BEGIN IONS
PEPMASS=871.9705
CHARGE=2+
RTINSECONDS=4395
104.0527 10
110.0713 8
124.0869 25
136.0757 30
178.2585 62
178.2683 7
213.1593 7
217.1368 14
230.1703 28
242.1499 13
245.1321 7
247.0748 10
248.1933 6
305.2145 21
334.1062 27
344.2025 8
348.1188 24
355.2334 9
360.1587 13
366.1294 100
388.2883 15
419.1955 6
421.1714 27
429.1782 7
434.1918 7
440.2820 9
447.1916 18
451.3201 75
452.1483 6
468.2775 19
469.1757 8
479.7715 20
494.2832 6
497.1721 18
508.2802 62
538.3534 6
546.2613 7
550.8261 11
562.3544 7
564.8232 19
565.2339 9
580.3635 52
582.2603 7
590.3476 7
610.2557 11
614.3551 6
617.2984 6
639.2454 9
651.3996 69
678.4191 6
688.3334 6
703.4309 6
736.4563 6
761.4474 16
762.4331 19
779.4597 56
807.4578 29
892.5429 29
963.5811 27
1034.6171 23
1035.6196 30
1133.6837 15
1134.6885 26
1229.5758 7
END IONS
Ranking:
* YSDMIVAAIQAEK(+304.21) (0.99)
PTMs: a TMTpro tag on K13 | Chemical formula: C71[13C]7H128N16[15N]2O24S | Matched intensity: 59% | Cleavages seen: 10 of 12 | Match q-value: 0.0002 | Neutral mass: 1741.926 Da | Stretches of unproven order: Y1-D3
Labelled peaks: Imm-M at 104.0527, Imm-Y at 136.0757, int. IV at 213.1593, int. MI-CO at 217.1368, int. IQ at 242.1499, int. MI at 245.1321, int. DM at 247.0748, intact tag at 305.2145, int. SDM at 334.1062, int. MIV at 344.2025, b(3)-H2O at 348.1188, int. IVAA at 355.2334, int. DMI at 360.1587, b(3) at 366.1294, int. SDMI at 447.1916, y(1) at 451.3201, a(4) at 469.1757, b(4) at 497.1721, y(2)-H2O at 562.3544, y(2) at 580.3635, a(5) at 582.2603, b(5) at 610.2557, y(3) at 651.3996, y(4)-H2O at 761.4474, y(4)-NH3 at 762.4331, y(4) at 779.4597, y(5) at 892.5429, y(6) at 963.5811, y(7) at 1034.6171, y(8) at 1133.6837

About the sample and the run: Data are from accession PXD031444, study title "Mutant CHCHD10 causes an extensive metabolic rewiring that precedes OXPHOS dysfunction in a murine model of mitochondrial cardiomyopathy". Taxon: Mus musculus. Experimental condition: material: heart. Peptides were produced with trypsin as the protease. Fragmentation was carried out by HCD, with Orbitrap Fusion Lumos as the instrument.